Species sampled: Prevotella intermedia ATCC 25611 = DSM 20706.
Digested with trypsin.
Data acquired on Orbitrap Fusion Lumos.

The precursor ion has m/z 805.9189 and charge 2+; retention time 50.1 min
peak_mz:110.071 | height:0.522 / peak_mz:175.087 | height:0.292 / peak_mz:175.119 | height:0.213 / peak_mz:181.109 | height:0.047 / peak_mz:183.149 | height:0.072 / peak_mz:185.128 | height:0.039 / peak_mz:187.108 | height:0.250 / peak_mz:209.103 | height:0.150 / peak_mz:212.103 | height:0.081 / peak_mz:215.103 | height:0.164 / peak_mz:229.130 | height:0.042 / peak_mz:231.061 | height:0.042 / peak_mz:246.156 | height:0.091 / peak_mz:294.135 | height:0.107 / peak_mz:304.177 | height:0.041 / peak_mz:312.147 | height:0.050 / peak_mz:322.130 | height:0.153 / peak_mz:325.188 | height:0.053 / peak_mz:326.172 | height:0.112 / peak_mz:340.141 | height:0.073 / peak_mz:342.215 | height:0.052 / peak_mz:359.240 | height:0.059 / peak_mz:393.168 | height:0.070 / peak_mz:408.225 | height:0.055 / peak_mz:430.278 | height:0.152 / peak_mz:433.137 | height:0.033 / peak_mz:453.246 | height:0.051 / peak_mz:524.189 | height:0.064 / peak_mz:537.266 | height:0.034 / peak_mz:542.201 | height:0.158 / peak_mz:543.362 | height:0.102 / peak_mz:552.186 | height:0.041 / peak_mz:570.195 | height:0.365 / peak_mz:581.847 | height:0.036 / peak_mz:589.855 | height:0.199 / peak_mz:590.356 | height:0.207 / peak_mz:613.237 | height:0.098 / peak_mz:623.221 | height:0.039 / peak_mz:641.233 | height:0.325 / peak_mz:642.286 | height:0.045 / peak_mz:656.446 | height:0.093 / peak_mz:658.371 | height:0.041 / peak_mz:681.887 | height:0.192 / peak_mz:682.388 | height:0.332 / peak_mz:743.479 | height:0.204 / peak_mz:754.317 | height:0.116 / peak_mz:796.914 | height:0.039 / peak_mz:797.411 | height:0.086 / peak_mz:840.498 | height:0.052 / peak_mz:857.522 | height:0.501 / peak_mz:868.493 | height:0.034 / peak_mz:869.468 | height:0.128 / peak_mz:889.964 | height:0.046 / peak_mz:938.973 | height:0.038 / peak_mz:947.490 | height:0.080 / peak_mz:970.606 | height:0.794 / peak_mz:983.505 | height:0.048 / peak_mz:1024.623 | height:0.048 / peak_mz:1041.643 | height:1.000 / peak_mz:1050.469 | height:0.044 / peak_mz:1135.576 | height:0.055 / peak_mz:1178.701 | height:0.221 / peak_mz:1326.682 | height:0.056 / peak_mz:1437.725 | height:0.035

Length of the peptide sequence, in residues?
14 residues.

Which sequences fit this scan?
* DDW[Oxidation]HALNSLIALAR: 90%

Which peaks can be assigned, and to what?
immonium H (110.071), y_1 (175.119), internal-HA-CO (181.109), internal-AL (185.128), internal-HA (209.103), y_2-NH3 (229.130), b_2 (231.061), y_2 (246.156), internal-W[Oxidation]H-CO (312.147), internal-W[Oxidation]H (340.141), y_3-NH3 (342.215), y_3 (359.240), y_4 (430.278), b_3 (433.137), a_4 (542.201), y_5 (543.362), b_4-H2O (552.186), b_4 (570.195), y_11++ (589.855), y_11++ isotope (590.356), a_5 (613.237), b_5-H2O (623.221), b_5 (641.233), y_6 (656.446), y_12-H2O++ (681.887), y_7 (743.479), b_6 (754.317), precursor-H2O++ (796.914), precursor-NH3++ (797.411), y_8-NH3 (840.498), y_8 (857.522), y_9 (970.606), y_10-NH3 (1024.623), y_10 (1041.643), b_9-H2O (1050.469), y_11 (1178.701)

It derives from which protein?
histidine kinase (CLI71_12270, A0A2A6EBS0), residues 291 to 304; the same sequence is also encoded elsewhere (other genes: 5).

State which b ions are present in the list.
b2, b3, b4, b5 and b6.

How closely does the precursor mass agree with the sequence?
By calculation the m/z is 805.9179, which means an error of +1.2 ppm.

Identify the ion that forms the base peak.
The peak at m/z 1041.643 belongs to y_10, i.e. the last 10 residues (ALNSLIALAR), charge 1+.